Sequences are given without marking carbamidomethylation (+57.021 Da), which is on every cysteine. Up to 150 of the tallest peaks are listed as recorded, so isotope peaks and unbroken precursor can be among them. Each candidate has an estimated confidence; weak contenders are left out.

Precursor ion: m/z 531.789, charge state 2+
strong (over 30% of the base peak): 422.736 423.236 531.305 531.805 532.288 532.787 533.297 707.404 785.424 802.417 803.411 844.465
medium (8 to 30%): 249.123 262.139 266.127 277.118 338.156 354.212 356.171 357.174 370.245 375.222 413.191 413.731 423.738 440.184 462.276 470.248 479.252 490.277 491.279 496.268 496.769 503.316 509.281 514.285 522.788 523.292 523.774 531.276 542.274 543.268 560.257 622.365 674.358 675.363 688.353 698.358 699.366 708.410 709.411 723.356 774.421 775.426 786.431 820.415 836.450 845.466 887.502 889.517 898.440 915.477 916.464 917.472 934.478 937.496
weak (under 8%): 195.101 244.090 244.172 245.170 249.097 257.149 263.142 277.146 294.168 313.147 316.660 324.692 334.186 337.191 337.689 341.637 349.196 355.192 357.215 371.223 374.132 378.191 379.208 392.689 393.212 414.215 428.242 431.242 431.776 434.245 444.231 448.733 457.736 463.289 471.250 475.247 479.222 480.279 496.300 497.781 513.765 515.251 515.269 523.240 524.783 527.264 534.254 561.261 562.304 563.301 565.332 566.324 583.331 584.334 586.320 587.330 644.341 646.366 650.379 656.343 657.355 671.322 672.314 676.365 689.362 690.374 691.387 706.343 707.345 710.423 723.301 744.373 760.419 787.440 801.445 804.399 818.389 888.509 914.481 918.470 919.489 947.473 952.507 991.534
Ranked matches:
  AFHGFKIDK (confidence 0.99)
PTMs: none | Explained intensity: 30% | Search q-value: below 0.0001 | Measured neutral mass: 1061.563 Da
Explained peaks:
262.139 y2 +DK
375.222 y3 +I
503.316 y4 +K
650.379 y5 +F
707.404 y6 +G
844.465 y7 +H
422.736 y7^2+
991.534 y8 +F
496.268 y8^2+
356.171 b3 +AFH
413.191 b4 +G
560.257 b5 +F
688.353 b6 +K
916.464 b8 +ID
357.215 y3-H2O
413.731 y7-H2O^2+
338.156 b3-H2O
671.322 b6-NH3
522.788 precursor-H2O^2+
470.248 internal-HGFK
423.236 y7^2+ iso1
423.738 y7^2+ iso2
471.250 internal-HGFK iso1
496.769 y8^2+ iso1
523.292 precursor-H2O^2+ iso1
561.261 b5 iso1
689.362 b6 iso1
708.410 y6 iso1
709.411 y6 iso2
845.466 y7 iso1
917.472 b8 iso1
918.470 b8 iso2

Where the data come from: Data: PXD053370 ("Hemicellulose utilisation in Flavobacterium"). The sample comes from Flavobacterium sp. F52. Recorded for this sample: strain: DSM2064 (UW101); material: whole cells; medium: minimal A medium with glucose. The proteins underwent trypsin digestion. Instrument for these spectra: Orbitrap Fusion.